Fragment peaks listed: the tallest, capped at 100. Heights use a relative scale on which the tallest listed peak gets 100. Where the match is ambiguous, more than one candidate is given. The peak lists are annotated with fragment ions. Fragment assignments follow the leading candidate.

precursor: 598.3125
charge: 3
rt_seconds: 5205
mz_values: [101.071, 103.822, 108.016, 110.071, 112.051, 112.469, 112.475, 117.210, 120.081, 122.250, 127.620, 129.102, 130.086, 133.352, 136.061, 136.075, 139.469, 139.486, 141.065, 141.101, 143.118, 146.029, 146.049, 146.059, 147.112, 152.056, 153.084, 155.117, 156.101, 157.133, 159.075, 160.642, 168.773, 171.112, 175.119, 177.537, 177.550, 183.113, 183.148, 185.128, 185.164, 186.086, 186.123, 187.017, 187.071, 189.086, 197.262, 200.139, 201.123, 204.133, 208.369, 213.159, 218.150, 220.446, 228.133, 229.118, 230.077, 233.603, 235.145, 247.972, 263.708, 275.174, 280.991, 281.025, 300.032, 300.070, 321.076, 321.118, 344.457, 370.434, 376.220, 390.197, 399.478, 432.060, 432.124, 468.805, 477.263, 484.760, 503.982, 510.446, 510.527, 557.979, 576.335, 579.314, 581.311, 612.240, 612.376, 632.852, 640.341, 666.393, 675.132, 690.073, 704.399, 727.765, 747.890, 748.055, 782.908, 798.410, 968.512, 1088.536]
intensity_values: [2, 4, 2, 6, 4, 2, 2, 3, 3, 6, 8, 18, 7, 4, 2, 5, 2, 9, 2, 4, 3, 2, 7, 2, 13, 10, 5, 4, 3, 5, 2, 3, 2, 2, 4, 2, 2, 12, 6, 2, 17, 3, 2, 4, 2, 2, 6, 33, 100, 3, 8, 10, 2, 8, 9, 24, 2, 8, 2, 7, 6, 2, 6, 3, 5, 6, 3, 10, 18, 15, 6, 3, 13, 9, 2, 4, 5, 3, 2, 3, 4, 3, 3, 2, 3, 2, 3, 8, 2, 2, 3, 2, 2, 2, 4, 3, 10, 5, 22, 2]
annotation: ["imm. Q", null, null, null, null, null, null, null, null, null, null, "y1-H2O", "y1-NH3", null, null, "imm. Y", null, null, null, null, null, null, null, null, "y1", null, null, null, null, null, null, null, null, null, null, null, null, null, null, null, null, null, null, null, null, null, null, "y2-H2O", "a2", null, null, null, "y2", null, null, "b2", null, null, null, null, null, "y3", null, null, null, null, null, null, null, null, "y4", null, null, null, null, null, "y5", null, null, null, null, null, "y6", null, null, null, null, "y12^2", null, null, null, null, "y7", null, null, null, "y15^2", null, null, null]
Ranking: {"DLANDGYRAIQVTTGAK": "99%"}
Chemical formula: C76H125N23O27
Theoretical neutral mass: 1791.9115 Da
Explained intensity: 37%
Stretches of unproven order: D1-L2, A3-D5, G6-I10

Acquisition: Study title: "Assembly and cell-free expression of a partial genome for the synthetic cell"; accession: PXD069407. Recorded for this sample: material: cell-free expression reaction (PURE system); time: 16 h at 37 °C; extract: tryptic digest. For digestion, trypsin was used. The instrument used was Q Exactive.